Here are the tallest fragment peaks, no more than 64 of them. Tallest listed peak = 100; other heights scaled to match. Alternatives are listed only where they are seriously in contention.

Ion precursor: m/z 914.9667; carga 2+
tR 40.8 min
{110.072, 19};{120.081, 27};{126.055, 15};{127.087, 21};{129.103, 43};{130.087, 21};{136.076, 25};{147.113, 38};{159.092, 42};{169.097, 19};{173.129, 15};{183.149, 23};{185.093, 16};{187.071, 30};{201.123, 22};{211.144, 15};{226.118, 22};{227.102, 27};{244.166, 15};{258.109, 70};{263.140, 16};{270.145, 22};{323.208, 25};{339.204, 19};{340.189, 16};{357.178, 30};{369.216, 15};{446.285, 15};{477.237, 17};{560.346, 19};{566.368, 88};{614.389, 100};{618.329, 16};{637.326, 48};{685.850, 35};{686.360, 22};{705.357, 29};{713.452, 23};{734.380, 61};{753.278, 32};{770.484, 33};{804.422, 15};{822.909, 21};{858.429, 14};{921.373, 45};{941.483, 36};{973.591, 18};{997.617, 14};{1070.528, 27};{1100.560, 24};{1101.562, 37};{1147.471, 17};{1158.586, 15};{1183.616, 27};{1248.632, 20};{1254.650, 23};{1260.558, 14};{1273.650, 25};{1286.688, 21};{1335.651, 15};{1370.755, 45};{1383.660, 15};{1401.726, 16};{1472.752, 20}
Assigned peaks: 147.113 = y(1) +K | 614.389 = y(6) | 713.452 = y(7) +V | 770.484 = y(8) +G | 997.617 = y(10) +NL | 1286.688 = y(12) +C[Carbamidomethyl]E | 1472.752 = y(13) +W | 187.071 = b(2) +DA | 258.109 = b(3) +A | 357.178 = b(4) +V | 1383.660 = b(13) | 129.103 = y(1)-H2O | 130.087 = y(1)-NH3 | 270.145 = internal PAT | 369.216 = internal VPAT | 159.092 = imm W
Hits: {"DAAVWC[Carbamidomethyl]ENLGVPATVVK": "99%"}
Elemental formula: C81H129N21O25S | Precursor error: -0.0 ppm | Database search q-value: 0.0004 | From protein: DNA damage tolerance protein RHC31 (AOS1, Q06624) | Protein's organism: Saccharomyces cerevisiae | Precursor neutral mass: 1827.919 Da | Residues whose order the peaks leave open: D1-A2, C6-E7, N8-L9, P12-A13, T14-V16

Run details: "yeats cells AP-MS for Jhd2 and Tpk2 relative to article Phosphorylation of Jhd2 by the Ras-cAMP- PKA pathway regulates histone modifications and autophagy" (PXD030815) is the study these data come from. The sample analysed here came from Saccharomyces cerevisiae. Experimental condition: material: affinity-purified protein complexes from cell lysate; medium: YPD rich medium; time: grown to OD600 1.0; extract: anti-FLAG or IgG bead affinity purification, on-bead trypsin digest. Proteolytic enzyme: trypsin. Instrument = Q Exactive HF; fragmentation = HCD.